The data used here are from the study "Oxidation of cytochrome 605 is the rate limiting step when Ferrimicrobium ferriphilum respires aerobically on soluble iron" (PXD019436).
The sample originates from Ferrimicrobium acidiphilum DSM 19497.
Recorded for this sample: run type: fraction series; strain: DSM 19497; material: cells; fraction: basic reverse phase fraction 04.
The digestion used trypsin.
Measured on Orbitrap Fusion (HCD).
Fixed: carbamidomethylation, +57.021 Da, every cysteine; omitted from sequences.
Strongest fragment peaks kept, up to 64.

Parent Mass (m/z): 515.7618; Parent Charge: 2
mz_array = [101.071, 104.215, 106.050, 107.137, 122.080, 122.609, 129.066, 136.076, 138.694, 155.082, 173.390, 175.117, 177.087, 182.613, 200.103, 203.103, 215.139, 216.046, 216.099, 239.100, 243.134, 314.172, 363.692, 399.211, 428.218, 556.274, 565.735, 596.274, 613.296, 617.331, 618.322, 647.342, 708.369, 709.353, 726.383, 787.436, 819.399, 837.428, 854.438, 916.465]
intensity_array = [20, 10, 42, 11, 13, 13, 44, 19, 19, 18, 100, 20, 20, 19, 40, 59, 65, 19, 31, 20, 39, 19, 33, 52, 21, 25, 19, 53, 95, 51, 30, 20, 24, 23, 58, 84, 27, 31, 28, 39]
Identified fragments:
| m/z | ion |
|---|---|
| 101.071 | a1 |
| 106.050 | y1 |
| 177.087 | y2 |
| 200.103 | b2 |
| 216.099 | y3-H2O |
| 428.218 | b4 |
| 556.274 | b5 |
| 596.274 | b6-NH3 |
| 613.296 | b6 |
| 708.369 | b7-H2O |
| 709.353 | b7-NH3 |
| 726.383 | b7 |
| 854.438 | b9 |
Putative IDs: {"QALDQGLAGAS": "99%"}
Elemental formula: C42H71N13O17
Calculated monoisotopic mass: 1029.5091 Da
Error: -0.0 ppm
Intensity explained: 35%
Bonds covered: 7 of 10
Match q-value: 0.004
From protein: Uncharacterized protein (FEAC_05030, A0A0D8FX19)
Observed mass: 1029.509 Da
Termini: one end was not made by the enzyme
Order not fixed by the main ion series: Q1-A2, L3-D4, A8-G9